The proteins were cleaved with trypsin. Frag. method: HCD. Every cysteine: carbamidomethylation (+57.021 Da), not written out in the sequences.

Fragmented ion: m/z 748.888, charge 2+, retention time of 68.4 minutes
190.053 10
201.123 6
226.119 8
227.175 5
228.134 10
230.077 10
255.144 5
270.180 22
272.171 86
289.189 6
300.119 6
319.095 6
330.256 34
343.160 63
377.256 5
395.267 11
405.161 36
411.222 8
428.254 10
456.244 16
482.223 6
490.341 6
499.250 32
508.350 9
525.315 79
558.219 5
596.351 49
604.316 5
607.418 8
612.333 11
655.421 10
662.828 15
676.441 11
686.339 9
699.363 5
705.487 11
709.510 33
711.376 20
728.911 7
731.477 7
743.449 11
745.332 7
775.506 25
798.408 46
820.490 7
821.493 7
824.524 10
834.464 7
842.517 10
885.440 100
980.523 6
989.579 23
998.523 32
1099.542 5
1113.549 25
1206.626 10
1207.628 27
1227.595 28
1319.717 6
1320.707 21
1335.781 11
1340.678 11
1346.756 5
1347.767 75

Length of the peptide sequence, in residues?
The peptide has 14 residues.

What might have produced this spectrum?
  (carb)-ILNDLSSDAPGVPR [very strong]

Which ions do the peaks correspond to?
885.440 [y9+]; 272.171 [y2+]; 525.315 [y5+]; 343.160 [LND internal]; 596.351 [y6+]; 798.408 [y8+]; 499.250 [b4+]; 998.523 [y10+]; 1227.595 [y12+]; 1113.549 [y11+]; 270.180 [b2+]; 711.376 [y7+]; 456.244 [LNDL internal]; 1340.678 [y13+]; 612.333 [b5+]; 228.134 [LN internal]; 230.077 [ND internal]; 226.119 [APG internal]; 201.123 [LS internal]; 980.523 [y10-H2O+]; 482.223 [b4-NH3+]; 699.363 [b6+]; 255.144 [y2-NH3+]

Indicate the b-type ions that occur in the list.
b2, b4, b5 and b6.

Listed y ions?
y2, y5, y6, y7, y8, y9, y10, y11, y12 and y13.